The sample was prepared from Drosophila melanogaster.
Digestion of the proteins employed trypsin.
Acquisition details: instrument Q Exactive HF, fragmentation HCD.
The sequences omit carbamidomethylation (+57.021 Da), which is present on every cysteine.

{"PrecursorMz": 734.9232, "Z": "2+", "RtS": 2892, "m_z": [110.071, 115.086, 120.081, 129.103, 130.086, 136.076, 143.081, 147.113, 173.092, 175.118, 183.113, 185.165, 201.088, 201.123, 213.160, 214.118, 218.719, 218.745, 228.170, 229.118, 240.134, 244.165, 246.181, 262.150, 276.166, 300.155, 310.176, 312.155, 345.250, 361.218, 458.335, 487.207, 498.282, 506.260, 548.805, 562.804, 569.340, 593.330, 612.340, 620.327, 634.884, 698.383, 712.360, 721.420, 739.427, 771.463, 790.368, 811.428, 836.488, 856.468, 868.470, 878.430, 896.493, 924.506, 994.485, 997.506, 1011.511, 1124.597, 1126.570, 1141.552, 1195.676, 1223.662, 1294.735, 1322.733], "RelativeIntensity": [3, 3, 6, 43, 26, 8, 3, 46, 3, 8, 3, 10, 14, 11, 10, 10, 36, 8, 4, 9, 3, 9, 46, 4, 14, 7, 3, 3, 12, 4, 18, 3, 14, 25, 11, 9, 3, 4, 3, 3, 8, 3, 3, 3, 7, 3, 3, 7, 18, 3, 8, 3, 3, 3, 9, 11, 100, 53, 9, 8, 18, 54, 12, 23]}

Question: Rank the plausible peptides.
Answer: AEVIREPTDIVVK
Confidence: secure

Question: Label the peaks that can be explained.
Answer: y(1) (147.113), y(2) (246.181), y(3) (345.250), y(4) (458.335), y(7) (771.463), y(11) 2+ (634.884), b(2) (201.088), b(3) (300.155), b(5) (569.340), b(6) (698.383), b(8) (896.493), b(9) (1011.511), b(9) 2+ (506.260), b(10) (1124.597), b(10) 2+ (562.804), b(11) (1223.662), b(11) 2+ (612.340), b(12) (1322.733), y(1)-H2O (129.103), y(1)-NH3 (130.086), y(2)-H2O (228.170), b(9)-NH3 (994.485), a(2) (173.092), a(11) (1195.676), a(12) (1294.735), internal VI-CO (185.165), internal EV-CO (201.123), internal VI (213.160), internal EV (229.118)

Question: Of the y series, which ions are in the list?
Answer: y1, y2, y3, y4, y7 and y11.